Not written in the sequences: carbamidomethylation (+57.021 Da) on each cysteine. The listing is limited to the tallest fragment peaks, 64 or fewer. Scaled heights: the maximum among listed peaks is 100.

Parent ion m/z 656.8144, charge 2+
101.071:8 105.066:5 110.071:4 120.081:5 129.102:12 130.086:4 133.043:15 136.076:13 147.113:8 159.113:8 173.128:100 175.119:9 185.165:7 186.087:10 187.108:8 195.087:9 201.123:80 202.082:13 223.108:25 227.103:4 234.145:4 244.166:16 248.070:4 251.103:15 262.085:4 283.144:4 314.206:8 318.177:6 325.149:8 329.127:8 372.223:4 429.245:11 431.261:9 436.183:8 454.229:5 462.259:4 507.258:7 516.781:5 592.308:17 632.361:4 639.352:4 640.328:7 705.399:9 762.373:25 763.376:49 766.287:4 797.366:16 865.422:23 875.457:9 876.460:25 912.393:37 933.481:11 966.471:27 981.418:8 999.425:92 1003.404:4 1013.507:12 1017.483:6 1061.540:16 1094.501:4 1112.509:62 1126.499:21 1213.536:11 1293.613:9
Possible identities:
- TVISN[Deamidated]GYDEVSK (secure, 99%)
Mass error: -3.9 ppm | Explained intensity: 48% | Precursor neutral mass: 1311.614 Da | Residues the ladder does not order: T1-V2, G6-D8, E9-V10
Interpreted peaks: 129.10 -> y1-H2O+; 130.09 -> y1-NH3+; 136.08 -> imm Y; 147.11 -> y1+; 159.11 -> internal-VS-CO; 173.13 -> a2+; 187.11 -> internal-VS; 201.12 -> b2+; 234.15 -> y2+; 314.21 -> b3+; 462.26 -> y4+; 797.37 -> y7+; 912.39 -> y8+; 981.42 -> y9-H2O+; 999.43 -> y9+; 1094.50 -> y10-H2O+; 1112.51 -> y10+

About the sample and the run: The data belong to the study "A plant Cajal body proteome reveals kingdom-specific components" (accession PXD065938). Organism(s): Nicotiana benthamiana. Formaldehyde-fixed leaves; FANS then FAPS of CoilinA-GFP particles, ultracentrifugation; or TurboID biotin labelling with streptavidin enrichment. SDS-PAGE in-gel digestion, C18 StageTips; nanoLC-MS/MS on Exploris 480 (top20 HCD) or Q Exactive HF (top7). Experimental condition: material: leaf nuclear fractions and isolated Cajal bodies; extract: fluorescence-activated sorted nuclei and particles, crosslink reversed; method: label-free, Orbitrap Exploris 480, top20 HCD; pooled peak list. Digestion: trypsin. Multiply charged fragments may be listed at their singly charged m/z, since the data were charge-deconvoluted.